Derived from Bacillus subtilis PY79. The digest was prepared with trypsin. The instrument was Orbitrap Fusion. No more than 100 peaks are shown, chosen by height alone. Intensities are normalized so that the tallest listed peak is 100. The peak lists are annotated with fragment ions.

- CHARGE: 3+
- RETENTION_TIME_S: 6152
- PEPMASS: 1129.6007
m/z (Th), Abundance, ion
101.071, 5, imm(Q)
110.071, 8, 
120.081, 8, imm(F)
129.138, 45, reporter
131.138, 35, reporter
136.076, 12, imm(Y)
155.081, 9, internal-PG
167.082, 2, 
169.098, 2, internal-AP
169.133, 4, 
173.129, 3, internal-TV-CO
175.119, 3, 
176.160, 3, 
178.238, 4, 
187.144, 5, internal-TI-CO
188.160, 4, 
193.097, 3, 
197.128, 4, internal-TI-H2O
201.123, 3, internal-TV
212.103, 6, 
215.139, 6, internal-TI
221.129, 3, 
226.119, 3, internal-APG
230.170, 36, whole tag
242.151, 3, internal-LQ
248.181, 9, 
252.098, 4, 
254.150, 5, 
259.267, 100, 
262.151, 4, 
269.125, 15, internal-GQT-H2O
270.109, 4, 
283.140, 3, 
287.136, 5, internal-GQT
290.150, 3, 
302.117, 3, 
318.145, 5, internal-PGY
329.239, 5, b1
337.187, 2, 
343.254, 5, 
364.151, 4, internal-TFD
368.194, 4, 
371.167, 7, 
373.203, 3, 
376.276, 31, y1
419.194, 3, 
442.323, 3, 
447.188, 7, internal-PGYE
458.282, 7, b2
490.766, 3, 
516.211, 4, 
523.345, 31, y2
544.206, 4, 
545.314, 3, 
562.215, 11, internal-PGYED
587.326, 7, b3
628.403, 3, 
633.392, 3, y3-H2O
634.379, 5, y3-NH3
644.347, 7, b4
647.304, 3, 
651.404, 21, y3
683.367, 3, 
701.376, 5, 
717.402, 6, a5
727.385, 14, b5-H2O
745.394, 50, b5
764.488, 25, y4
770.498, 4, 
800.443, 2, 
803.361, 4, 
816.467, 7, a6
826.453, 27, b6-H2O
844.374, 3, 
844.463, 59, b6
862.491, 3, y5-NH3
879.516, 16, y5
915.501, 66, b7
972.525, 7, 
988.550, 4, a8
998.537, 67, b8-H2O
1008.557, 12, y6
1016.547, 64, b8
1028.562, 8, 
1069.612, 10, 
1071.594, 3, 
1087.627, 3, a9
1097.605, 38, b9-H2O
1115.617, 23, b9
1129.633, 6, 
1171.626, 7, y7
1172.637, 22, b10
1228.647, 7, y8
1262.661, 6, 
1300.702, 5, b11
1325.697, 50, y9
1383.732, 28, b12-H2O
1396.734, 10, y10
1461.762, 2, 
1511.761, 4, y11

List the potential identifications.
[+229.1629]-VEEGTVATVGQTIITFDAPGYEDLQFK[+229.1629] 99%

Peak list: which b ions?
b1, b2, b3, b4, b5, b6, b7, b8, b9, b10 and b11.

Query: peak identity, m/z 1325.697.
The signal at m/z 1325.697 is annotated y9: the last 9 residues (PGYEDLQFK), charge 1+.

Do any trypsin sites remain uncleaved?
Zero missed sites.

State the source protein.
Dihydrolipoyllysine-residue acetyltransferase component of pyruvate dehydrogenase complex (pdhC, P21883), residues 61 to 87.